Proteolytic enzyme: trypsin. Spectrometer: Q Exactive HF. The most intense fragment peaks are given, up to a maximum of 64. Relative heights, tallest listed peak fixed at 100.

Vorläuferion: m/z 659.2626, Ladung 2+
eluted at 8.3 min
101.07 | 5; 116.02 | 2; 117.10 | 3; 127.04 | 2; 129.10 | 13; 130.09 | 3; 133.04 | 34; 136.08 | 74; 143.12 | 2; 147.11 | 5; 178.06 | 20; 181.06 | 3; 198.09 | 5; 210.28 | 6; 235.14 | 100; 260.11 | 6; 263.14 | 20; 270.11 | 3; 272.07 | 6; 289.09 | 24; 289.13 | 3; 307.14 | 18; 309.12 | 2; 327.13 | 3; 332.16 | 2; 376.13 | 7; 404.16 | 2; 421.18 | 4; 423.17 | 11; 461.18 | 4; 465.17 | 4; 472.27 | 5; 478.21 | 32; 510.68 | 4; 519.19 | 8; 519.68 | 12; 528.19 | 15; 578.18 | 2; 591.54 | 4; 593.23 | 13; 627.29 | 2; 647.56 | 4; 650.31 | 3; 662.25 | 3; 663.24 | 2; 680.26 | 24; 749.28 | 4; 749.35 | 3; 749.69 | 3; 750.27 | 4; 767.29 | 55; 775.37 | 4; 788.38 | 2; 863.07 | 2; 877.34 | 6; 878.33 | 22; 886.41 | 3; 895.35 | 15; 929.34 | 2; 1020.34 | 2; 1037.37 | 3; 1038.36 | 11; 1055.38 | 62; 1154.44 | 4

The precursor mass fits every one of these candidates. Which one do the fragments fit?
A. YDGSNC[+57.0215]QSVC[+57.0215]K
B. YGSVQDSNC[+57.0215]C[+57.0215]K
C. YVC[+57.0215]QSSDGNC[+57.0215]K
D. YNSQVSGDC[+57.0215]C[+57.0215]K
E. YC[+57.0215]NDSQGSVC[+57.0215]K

It is C, YVC[+57.0215]QSSDGNC[+57.0215]K. Matches among the b and y ions: 3 for A, 3 for B, 13 for C, 3 for D and 3 for E.

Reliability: 99%
Peak annotations: 101.07 = imm Q, 129.10 = y1-H2O, 130.09 = y1-NH3, 133.04 = imm C(cam), 136.08 = imm Y, 147.11 = y1, 235.14 = a2, 260.11 = int(VC[+57.0215]), 263.14 = b2, 289.09 = int(C[+57.0215]Q), 289.13 = y2-H2O, 307.14 = y2, 376.13 = int(C[+57.0215]QS), 404.16 = y3-NH3, 421.18 = y3, 423.17 = b3, 461.18 = y4-NH3, 478.21 = y4, 519.19 = y9-H2O²⁺, 519.68 = y9-NH3²⁺, 528.19 = y9²⁺, 593.23 = y5, 662.25 = y6-H2O, 663.24 = y6-NH3, 680.26 = y6, 749.28 = y7-H2O, 750.27 = y7-NH3, 767.29 = y7, 877.34 = y8-H2O, 878.33 = y8-NH3, 895.35 = y8, 1037.37 = y9-H2O, 1038.36 = y9-NH3, 1055.38 = y9, 1154.44 = y10